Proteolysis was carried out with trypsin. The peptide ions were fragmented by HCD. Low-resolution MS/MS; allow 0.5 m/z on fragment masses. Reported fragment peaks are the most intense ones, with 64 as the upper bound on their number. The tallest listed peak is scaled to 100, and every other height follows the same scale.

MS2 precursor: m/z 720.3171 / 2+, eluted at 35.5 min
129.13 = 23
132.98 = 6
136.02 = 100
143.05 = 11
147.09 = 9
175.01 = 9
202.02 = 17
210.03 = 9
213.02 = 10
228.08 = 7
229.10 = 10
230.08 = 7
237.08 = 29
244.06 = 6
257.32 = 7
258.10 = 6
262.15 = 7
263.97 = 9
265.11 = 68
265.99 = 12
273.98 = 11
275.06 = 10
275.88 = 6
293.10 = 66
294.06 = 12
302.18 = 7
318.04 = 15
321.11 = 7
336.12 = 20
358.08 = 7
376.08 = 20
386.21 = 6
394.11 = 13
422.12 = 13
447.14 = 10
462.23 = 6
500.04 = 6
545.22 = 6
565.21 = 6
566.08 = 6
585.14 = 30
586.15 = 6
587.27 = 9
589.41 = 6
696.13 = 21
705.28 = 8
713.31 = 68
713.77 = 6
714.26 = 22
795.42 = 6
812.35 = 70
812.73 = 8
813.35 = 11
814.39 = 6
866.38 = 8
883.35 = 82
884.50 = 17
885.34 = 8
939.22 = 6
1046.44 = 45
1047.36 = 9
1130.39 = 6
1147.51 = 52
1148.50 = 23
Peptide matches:
- YETYAVQYSC[Carbamidomethyl]R | almost certain
Modified residues: carbamidomethylation on C10; Chemical formula: C63H90N16O21S; Calculated monoisotopic mass: 1438.6187 Da; Error: +0.6 ppm; Share of listed intensity explained: 55%; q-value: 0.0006; Observed mass: 1438.620 Da
Ion assignments: 175.01 is y1, 422.12 is y3, 585.14 is y4, 713.31 is y5, 812.35 is y6, 883.35 is y7, 1046.44 is y8, 1147.51 is y9, 293.10 is b2, 394.11 is b3, 318.04 is y2-NH3, 795.42 is y6-NH3, 866.38 is y7-NH3, 1130.39 is y9-NH3, 565.21 is y9-H2O²⁺, 376.08 is b3-H2O, 265.11 is a2, 586.15 is y4 13C, 884.50 is y7 13C, 1047.36 is y8 13C, 1148.50 is y9 13C